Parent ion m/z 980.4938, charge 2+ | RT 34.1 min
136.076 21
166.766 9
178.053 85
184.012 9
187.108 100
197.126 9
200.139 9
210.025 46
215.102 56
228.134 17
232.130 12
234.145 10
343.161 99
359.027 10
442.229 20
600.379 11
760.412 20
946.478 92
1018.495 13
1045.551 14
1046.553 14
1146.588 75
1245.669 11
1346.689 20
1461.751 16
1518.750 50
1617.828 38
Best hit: DVQVGDTVTVGEC(cam)RPLSK (prob. 99%)
Mods: carbamidomethylation on C13; Calculated mass: 1958.9731 Da; Mass error: -0.0 ppm; Matched intensity: 76%; Measured neutral mass: 1958.973 Da; Order not fixed by the main ion series: D1-V2, G11-E12, R14-L16, S17-K18
Peak annotations:
136.076 21 none
166.766 9 none
178.053 85 none
184.012 9 none
187.108 100 a2
197.126 9 none
200.139 9 int VQ-CO
210.025 46 none
215.102 56 b2
228.134 17 int VQ
232.130 12 none
234.145 10 y2
343.161 99 b3
359.027 10 none
442.229 20 b4
600.379 11 y5
760.412 20 y6
946.478 92 y8
1018.495 13 none
1045.551 14 y9
1046.553 14 y9 isotope
1146.588 75 y10
1245.669 11 y11
1346.689 20 y12
1461.751 16 y13
1518.750 50 y14
1617.828 38 y15

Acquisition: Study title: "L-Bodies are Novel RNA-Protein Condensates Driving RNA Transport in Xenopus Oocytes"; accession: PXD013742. Species sampled: Xenopus laevis. Recorded for this sample: material: oocyte lysate, cross-linked, size-exclusion void-volume fractions; time: stage II oocyte. The digest was prepared with trypsin. Mass spectrometer: Q Exactive.